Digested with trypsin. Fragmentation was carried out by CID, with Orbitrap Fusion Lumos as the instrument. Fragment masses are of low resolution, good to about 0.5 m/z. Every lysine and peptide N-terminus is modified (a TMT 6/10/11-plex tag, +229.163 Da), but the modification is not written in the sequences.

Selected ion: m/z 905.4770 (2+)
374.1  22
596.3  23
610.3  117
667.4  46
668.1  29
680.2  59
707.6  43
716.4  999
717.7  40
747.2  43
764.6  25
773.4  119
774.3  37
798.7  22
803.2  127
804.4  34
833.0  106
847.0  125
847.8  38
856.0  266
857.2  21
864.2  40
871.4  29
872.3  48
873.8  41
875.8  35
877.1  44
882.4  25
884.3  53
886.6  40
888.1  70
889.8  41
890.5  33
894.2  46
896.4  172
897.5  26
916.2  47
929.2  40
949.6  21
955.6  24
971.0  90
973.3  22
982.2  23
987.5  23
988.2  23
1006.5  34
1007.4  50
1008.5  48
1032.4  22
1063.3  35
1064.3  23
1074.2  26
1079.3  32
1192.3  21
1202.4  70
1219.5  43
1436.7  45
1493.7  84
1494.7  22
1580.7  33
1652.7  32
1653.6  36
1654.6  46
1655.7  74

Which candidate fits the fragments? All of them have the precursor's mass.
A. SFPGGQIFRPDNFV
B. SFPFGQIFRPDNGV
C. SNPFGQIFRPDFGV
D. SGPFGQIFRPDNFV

Answer: D
Matched b and y fragment ions: 13 for A, 5 for B, 4 for C and 15 for D.

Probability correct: 99%
Peak annotations: y6 = 747.2, y7 = 894.2, y8 = 1007.4, y10 = 1192.3, y12 = 1436.7, y13 = 1493.7, b2 = 374.1, b6 = 803.2, b7 = 916.2, b8 = 1063.3, b9 = 1219.5, b9++ = 610.3, b11++ = 716.4, b12++ = 773.4, b13++ = 847.0, y7-NH3 = 877.1, b9-NH3 = 1202.4, parent-H2O++ = 896.4, b6 M+1 = 804.4, b8 M+1 = 1064.3, y13 M+1 = 1494.7